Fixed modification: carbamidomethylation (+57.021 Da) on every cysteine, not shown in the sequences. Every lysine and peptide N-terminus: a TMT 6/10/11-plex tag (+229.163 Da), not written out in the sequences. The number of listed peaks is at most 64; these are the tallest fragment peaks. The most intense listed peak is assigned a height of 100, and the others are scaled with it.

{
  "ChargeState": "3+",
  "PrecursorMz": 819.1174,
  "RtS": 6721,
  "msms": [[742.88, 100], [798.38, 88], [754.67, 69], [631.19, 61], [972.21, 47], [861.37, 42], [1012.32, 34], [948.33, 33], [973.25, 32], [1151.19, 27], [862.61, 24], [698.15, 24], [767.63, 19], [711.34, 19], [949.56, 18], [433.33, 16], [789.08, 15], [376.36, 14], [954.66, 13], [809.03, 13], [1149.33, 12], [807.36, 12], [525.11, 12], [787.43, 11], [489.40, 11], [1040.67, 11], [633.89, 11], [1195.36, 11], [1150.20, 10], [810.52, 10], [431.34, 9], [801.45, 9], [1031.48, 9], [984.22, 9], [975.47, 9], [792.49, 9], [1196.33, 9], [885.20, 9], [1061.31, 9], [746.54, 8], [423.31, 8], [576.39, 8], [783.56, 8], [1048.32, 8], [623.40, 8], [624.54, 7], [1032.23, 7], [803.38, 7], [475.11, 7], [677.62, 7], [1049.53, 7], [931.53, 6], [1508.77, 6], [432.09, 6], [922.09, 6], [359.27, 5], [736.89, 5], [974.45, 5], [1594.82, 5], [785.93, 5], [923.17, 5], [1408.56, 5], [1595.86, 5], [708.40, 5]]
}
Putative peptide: EPPASSSSPPVEISPSTSLK
ID confidence: 0.99
Modifications: only the fixed ones | Monoisotopic mass: 2454.3259 Da | Precursor mass error: +1.8 ppm | Protein: KN motif and ankyrin repeat domain-containing protein 4 (KANK4, Q5T7N3) | Protein positions: 623-642 | Taxon: Homo sapiens | Neutral mass: 2454.330 Da | Order not shown by the fragments: E1-S5, P9-E12, P15-S16
Fragment assignments:
376.36 → y1
431.34 → y6^2+
489.40 → y2
576.39 → y3
677.62 → y4
698.15 → b12^2+
711.34 → b5
742.88 → y12^2+
754.67 → b13^2+
785.93 → y13^2+
789.08 → b14-H2O^2+
798.38 → b6
861.37 → y6
885.20 → b7
948.33 → y7
972.21 → b8
973.25 → b8 13C
984.22 → b18^2+
1031.48 → b19-H2O^2+
1594.82 → b14
1595.86 → b14 13C

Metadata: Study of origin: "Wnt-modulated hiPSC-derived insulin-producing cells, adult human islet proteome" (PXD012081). Organism of origin: Homo sapiens. The study tests whether modulating Wnt signalling (WNT3A, WNT4, WNT5A, WNT5B, WNT5A plus WNT5B, or the tankyrase inhibitor G007-LK) helps hiPSC-derived stage 7 insulin-producing cells mature toward adult human islets. Cells from three hiPSC lines at stages S6, S7 day 7, S7 day 14 and Wnt-modulated S7 cells, together with pooled adult human islets, were compared by TMT 11-plex global proteomics. Each LC-MS run is one basic-pH fraction of a multiplexed pool, so each run holds all conditions. Cells and islets lysed, FASP digestion, TMT 11-plex labelling, offline basic pH reversed-phase fractionation into 12 fractions; nanoLC (Accucore C18, 2.5 h gradient) on Orbitrap Fusion with multi-notch SPS-MS3 quantification. Conditions of this sample: run type: fraction series; material: hiPSC-derived pancreatic endocrine cells and adult pancreatic islets (mixed in TMT pool); extract: basic pH reversed-phase peptide fraction. Cleaved with trypsin. Tandem mass spectra were obtained on Orbitrap Fusion by means of CID fragmentation. Fragment m/z values are accurate only to about 0.5.